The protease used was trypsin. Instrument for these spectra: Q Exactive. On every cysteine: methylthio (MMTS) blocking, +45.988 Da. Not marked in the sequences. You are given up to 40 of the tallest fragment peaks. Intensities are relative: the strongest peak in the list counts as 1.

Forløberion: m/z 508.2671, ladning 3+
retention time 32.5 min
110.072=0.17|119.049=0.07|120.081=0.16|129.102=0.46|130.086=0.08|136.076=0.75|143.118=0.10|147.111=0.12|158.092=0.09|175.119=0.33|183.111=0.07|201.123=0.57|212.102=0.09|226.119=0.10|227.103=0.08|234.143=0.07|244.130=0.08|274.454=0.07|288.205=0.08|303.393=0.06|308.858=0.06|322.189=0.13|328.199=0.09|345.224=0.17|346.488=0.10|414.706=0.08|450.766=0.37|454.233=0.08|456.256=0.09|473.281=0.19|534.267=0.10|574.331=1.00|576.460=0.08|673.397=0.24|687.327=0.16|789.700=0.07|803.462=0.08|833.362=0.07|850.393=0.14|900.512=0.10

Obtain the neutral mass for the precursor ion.
Evaluating 3 × (m/z − 1.00728) gives 1521.779 Da.

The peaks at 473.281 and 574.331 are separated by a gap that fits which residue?
The two peaks differ by 101.050; this matches threonine (T), residue mass 101.048.

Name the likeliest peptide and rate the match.
DLDKTNYVTQGLR
Conf.: very strong

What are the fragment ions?
m/z 574.33: y5
m/z 136.08: Imm-Y
m/z 201.12: a2
m/z 175.12: y1
m/z 673.40: y6
m/z 473.28: y4
m/z 345.22: y3
m/z 687.33: b6
m/z 850.39: b7
m/z 456.26: y4-NH3
m/z 158.09: y1-NH3
m/z 328.20: y3-NH3
m/z 288.21: y2
m/z 454.23: b4-H2O
m/z 244.13: int DK
m/z 833.36: b7-NH3